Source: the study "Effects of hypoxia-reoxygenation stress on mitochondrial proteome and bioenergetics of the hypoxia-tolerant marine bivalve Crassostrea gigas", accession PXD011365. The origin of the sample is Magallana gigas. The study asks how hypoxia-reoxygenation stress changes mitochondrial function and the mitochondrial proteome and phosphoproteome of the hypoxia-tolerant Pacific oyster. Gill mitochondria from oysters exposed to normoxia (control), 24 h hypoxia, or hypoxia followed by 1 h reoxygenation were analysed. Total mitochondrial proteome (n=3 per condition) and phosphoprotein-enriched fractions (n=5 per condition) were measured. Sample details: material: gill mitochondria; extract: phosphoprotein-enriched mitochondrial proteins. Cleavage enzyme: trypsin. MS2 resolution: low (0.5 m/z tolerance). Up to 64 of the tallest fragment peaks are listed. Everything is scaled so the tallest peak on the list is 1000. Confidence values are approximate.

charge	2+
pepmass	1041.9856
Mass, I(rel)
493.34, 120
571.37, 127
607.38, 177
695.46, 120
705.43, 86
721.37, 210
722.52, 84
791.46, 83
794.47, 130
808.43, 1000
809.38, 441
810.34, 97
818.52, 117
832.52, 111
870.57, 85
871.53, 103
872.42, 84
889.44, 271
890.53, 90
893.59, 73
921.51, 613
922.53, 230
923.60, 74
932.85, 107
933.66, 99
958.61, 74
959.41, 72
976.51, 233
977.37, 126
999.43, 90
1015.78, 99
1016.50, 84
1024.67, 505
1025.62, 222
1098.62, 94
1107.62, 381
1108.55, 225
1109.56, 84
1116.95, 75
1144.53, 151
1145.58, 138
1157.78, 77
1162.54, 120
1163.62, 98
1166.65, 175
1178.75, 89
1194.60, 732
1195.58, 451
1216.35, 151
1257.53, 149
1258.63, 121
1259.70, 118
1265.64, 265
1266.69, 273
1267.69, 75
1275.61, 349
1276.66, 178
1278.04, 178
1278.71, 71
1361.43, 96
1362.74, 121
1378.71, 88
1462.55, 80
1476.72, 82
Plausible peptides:
- AFQDQDLASWLSNNGNFR (near certain)
Chemical formula: C91H131N27O30
Theoretical neutral mass: 2081.9555 Da
Bonds covered: 9 of 17
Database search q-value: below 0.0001
Ions assigned:
| m/z | ion |
|---|---|
| 493.34 | y4 |
| 607.38 | y5 +N |
| 721.37 | y6 +N |
| 808.43 | y7 +S |
| 921.51 | y8 +L |
| 1107.62 | y9 +W |
| 1194.60 | y10 +S |
| 1265.64 | y11 +A |
| 1378.71 | y12 +L |
| 705.43 | b6 |
| 818.52 | b7 +L |
| 889.44 | b8 +A |
| 976.51 | b9 +S |
| 1162.54 | b10 +W |
| 1275.61 | b11 +L |
| 1362.74 | b12 +S |
| 1476.72 | b13 +N |
| 871.53 | b8-H2O |
| 958.61 | b9-H2O |
| 1144.53 | b10-H2O |
| 722.52 | y6+i |
| 809.38 | y7+i |
| 890.53 | b8+i |
| 922.53 | y8+i |
| 977.37 | b9+i |
| 1108.55 | y9+i |
| 1163.62 | b10+i |
| 1195.58 | y10+i |
| 1276.66 | b11+i |